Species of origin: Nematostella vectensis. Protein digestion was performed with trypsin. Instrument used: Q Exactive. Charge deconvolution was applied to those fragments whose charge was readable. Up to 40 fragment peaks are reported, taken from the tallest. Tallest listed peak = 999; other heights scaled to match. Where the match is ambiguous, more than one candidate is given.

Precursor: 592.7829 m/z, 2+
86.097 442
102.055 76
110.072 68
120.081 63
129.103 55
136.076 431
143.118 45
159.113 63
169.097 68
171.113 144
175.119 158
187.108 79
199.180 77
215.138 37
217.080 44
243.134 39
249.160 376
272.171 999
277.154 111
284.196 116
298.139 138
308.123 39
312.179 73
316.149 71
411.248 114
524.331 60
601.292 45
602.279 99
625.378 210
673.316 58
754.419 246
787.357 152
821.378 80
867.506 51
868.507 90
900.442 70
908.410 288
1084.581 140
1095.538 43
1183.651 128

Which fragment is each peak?
y1 (175.12) | y2 (272.17) | y5 (601.29) | y7 (821.38) | y8 (908.41) | b2 (277.15) | a2 (249.16) | YSG internal (308.12) | L/I immonium (86.10) | Y immonium (136.08)

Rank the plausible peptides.
IYSGYVDDPR, 0.90 or LYSGYVDDPR, 0.05
Mass alone cannot separate the I and L versions.

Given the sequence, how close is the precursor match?
The error is +0.2 ppm, given a calculated m/z of 592.7828.

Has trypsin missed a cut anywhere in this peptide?
None were missed.

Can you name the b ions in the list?
b2.